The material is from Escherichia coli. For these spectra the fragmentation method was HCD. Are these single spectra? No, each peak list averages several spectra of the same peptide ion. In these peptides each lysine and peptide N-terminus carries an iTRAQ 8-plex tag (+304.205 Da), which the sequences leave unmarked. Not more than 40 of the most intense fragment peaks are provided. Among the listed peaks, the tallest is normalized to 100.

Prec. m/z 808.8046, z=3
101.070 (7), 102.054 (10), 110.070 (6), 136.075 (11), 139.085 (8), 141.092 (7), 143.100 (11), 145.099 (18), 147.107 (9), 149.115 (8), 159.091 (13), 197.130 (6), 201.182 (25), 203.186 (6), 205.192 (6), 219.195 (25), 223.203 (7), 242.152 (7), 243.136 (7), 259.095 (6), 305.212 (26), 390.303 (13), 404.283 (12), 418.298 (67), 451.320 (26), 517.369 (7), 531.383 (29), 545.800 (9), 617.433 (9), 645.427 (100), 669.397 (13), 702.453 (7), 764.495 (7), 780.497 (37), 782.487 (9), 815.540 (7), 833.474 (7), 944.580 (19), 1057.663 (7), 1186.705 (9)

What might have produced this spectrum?
VLQGLEIELQSQLSMK
Confidence: high, 99%
Alternatives: nothing close

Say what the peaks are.
y1 = 451.32; y3 = 669.40; y4 = 782.49; b1 = 404.28; b2 = 517.37; b3 = 645.43; b4 = 702.45; b5 = 815.54; b6 = 944.58; b7 = 1057.66; b8 = 1186.71; a3 = 617.43; imm(Q) = 101.07; imm(E) = 102.05; whole tag = 305.21

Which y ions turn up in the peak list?
y1, y3 and y4.